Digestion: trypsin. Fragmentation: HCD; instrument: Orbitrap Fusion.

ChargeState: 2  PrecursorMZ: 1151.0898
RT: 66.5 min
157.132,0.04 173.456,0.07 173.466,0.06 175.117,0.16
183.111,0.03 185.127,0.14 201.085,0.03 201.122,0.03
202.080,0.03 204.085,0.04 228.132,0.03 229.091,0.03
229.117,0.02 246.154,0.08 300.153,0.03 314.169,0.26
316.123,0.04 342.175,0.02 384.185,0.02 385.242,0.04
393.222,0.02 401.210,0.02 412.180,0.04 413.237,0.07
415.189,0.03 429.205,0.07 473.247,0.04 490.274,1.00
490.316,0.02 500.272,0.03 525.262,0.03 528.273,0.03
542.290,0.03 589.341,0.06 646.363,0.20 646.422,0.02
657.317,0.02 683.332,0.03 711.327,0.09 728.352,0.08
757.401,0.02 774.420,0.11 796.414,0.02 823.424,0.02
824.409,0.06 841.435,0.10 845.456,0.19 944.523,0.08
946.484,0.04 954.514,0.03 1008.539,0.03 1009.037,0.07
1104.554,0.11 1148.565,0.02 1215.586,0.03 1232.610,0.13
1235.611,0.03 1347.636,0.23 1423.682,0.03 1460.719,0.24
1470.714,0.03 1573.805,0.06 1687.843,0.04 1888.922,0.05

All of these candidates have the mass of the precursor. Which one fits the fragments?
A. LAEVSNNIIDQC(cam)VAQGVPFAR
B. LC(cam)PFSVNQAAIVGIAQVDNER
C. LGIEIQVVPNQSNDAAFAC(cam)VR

A
Number of matched b and y ions: 23 for A, 1 for B and 4 for C.

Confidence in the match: 0.99
Annotation:
* 175.117 = y1
* 246.154 = y2
* 393.222 = y3
* 490.274 = y4
* 589.341 = y5
* 646.363 = y6
* 774.420 = y7
* 845.456 = y8
* 944.523 = y9
* 1104.554 = y10
* 1232.610 = y11
* 1347.636 = y12
* 1460.719 = y13
* 1573.805 = y14
* 1687.843 = y15
* 1888.922 = y17
* 185.127 = b2
* 314.169 = b3
* 413.237 = b4
* 500.272 = b5
* 728.352 = b7
* 841.435 = b8
* 954.514 = b9
* 473.247 = y4-NH3
* 757.401 = y7-NH3
* 1215.586 = y11-NH3
* 711.327 = b7-NH3
* 823.424 = b8-H2O
* 824.409 = b8-NH3
* 157.132 = a2
* 385.242 = a4
* 201.085 = int. AE
* 201.122 = int. EV-CO
* 202.080 = int. SN
* 228.132 = int. NI
* 229.091 = int. NN
* 229.117 = int. EV
* 300.153 = int. AEV
* 316.123 = int. SNN
* 342.175 = int. NNI
* 415.189 = int. VSNN
* 429.205 = int. SNNI